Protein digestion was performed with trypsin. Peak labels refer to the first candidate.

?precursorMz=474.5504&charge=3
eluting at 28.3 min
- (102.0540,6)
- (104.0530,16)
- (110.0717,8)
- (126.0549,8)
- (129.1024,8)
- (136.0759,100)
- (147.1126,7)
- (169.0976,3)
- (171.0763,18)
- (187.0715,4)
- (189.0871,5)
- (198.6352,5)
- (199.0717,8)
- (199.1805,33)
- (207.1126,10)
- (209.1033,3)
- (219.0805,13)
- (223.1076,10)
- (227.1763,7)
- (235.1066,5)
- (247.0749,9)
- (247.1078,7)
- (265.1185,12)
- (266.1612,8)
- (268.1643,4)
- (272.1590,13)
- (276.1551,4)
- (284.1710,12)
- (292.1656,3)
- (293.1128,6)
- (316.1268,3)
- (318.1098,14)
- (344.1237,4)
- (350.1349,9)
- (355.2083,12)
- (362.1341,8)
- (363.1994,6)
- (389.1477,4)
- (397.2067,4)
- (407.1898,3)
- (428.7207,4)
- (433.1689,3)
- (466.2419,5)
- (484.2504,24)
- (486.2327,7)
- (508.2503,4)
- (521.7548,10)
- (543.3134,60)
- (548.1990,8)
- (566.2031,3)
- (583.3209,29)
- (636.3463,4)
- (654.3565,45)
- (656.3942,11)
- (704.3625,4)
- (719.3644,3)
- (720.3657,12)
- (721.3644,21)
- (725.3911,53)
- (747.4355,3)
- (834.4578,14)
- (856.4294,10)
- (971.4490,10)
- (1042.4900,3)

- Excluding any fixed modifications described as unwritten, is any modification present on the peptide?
  No.

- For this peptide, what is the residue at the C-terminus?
  Lysine, i.e. K.

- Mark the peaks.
  a1 = 102.05, imm(M) = 104.05, imm(H) = 110.07, y1-H2O = 129.10, imm(Y) = 136.08, y1 = 147.11, internal AD = 187.07, a2 = 189.09, b2-H2O = 199.07, internal YA-CO = 207.11, internal AH = 209.10, internal DM-CO = 219.08, internal YA = 235.11, internal DM = 247.07, y2-H2O = 266.16, y2 = 284.17, y5 2+ = 292.17, internal ADM = 318.11, internal YAD = 350.13, y3 = 355.21, b3-H2O = 362.13, y7 2+ = 363.20, internal ADMA = 389.15, y8 2+ = 428.72, b4-H2O = 433.17, y4-H2O = 466.24, y4 = 484.25, y9 2+ = 486.23, y10 2+ = 521.75, b5-H2O = 548.20, b5 = 566.20, y5 = 583.32, y6-H2O = 636.35, y6 = 654.36, y7 = 725.39, y8 = 856.43, y9 = 971.45, y10 = 1042.49

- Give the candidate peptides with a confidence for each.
  1. ESYADMAAVEAHK | near certain